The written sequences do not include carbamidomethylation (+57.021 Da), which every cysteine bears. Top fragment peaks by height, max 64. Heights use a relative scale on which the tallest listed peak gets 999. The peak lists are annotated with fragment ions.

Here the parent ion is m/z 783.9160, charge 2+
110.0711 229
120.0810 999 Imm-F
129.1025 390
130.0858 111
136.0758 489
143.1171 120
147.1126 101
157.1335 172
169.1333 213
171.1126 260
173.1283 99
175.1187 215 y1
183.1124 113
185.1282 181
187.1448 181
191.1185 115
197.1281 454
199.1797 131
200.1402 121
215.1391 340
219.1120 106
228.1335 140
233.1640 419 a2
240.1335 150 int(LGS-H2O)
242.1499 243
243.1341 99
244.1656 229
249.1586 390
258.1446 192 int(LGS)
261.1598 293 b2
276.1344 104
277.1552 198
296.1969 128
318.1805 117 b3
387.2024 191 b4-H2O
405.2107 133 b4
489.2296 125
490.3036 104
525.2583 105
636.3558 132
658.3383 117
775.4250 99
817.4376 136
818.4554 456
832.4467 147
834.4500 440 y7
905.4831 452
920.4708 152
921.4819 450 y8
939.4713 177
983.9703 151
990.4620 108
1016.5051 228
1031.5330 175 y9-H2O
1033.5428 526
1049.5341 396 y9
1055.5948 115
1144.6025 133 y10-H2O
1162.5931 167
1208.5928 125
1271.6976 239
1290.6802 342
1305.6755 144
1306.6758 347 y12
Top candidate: FLGSIQSP(ox)ITNFAR, probability 0.60

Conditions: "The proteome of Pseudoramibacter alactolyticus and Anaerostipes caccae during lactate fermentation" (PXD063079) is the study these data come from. Species in the dataset: Anaerostipes caccae and Pseudoramibacter alactolyticus. Sample details: material: cells; time: mid-exponential phase. The protease used was trypsin. Mass spectrometer: Q Exactive. Fragmentation method: HCD.